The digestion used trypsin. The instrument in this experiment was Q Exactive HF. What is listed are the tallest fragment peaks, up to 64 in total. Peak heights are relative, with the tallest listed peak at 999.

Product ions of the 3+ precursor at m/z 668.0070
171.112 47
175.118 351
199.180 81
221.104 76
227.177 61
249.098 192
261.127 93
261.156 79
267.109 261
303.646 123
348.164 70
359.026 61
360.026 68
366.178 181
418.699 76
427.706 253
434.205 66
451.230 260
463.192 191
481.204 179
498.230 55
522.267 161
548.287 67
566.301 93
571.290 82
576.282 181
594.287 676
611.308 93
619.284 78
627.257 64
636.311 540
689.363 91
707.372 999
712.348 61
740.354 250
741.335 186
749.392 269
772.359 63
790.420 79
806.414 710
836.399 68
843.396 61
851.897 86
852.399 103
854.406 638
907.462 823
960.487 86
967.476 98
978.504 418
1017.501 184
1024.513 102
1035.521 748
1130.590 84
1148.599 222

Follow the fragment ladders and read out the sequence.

For the precursor at m/z 668.0070 in charge state 3+, the neutral mass is 2000.999 Da.

Beginning at water plus a proton (19.018), read the y ions from the C-terminus:
y1 175.118: +156.100 = R
y3 451.230: +276.112 = a gap that fits E + F (order open)
y4 522.267: +71.037 = A
y5 636.311: +114.044 = N
y6 749.392: +113.081 = L/I
y7 806.414: +57.022 = G
y8 907.462: +101.048 = T
y9 978.504: +71.042 = A
y10 1035.521: +57.017 = G
y11 1148.599: +113.078 = L/I
Difference between MH+ and the last y ion: 853.41 = a gap (residues unknown)

Reading the b ions from the N-terminus, with a proton (1.007) as the start:
b2 267.109: +266.102 = a gap that fits E + H (order open)
b3 366.178: +99.069 = V
b4 481.204: +115.026 = D
b5 594.287: +113.083 = L/I
b6 707.372: +113.085 = L/I
b7 854.406: +147.034 = M(+15.99)
b9 1024.513: +170.107 = a gap that fits A + V, or G + L/I (order open)

What the steps support is (266.102 Da)VDLLM[+15.9949]LGATGLNA(276.112 Da)R; they leave the rest open. Each L may be isoleucine.

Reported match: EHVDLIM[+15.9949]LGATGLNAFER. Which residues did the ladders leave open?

- EH: calculated 266.102, observed 266.102
- FE: calculated 276.111, observed 276.112
The whole peptide comes to 2000.999 Da, against 2000.999 measured.

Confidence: confident
Peak assignments:
171.112	internal LG
175.118	y1
199.180	internal LI-CO
227.177	internal LI
249.098	b2-H2O
261.127	internal IM[+15.9949]
267.109	b2
348.164	b3-H2O
366.178	b3
418.699	b7-H2O++
427.706	b7++
434.205	y3-NH3
451.230	y3
463.192	b4-H2O
481.204	b4
522.267	y4
576.282	b5-H2O
594.287	b5
619.284	y5-NH3
636.311	y5
689.363	b6-H2O
707.372	b6
749.392	y6
806.414	y7
836.399	b7-H2O
854.406	b7
907.462	y8
960.487	y9-H2O
978.504	y9
1017.501	y10-H2O
1024.513	b9
1035.521	y10
1130.590	y11-H2O
1148.599	y11